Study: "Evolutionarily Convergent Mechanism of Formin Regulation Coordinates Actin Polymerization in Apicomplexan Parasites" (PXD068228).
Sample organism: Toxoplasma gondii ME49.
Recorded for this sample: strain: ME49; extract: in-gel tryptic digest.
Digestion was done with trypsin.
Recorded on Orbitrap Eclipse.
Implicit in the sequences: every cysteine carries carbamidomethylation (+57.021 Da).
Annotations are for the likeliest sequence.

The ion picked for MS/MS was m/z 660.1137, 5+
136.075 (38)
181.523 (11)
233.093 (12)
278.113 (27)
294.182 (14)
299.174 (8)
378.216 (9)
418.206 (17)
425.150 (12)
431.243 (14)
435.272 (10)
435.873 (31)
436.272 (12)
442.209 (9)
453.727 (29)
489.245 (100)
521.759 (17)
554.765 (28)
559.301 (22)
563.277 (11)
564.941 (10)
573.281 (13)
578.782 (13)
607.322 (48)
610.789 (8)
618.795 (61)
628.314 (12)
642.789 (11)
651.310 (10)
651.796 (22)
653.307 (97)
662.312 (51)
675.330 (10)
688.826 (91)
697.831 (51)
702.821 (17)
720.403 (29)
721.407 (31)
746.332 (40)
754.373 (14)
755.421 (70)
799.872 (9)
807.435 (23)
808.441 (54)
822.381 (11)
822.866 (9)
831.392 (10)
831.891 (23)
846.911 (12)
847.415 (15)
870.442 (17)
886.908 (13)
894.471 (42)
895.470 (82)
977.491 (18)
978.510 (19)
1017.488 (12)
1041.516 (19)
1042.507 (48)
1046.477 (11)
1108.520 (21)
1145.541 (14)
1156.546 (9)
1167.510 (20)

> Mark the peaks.
- 294.182: y2
- 299.174: int IQG
- 378.216: y7²⁺
- 418.206: b7²⁺
- 431.243: y3
- 453.727: b8²⁺
- 489.245: b9²⁺
- 554.765: b10²⁺
- 559.301: y5
- 564.941: b16³⁺
- 573.281: y11²⁺
- 618.795: b11²⁺
- 653.307: b12-H2O²⁺
- 662.312: b12²⁺
- 688.826: b13-H2O²⁺
- 697.831: b13²⁺
- 702.821: y14²⁺
- 746.332: y15²⁺
- 754.373: b14²⁺
- 755.421: y7
- 822.381: y17-H2O²⁺
- 822.866: y17-NH3²⁺
- 831.392: y17²⁺
- 846.911: b16²⁺
- 847.415: b16²⁺ M+1
- 870.442: y8
- 886.908: y18-NH3²⁺
- 977.491: b9
- 1017.488: y9
- 1108.520: b10
- 1145.541: y11

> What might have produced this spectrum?
SRPELHDAAMQSAIQGLSGSDGAM(ox)DPVGAHFK (99%)
Probably co-isolated: YNM(ox)SSIGDFLR (2+), giving b2 278.113, b3 425.150, y3 435.272, y5 607.322, y6 720.403, y7 807.435, y8 894.471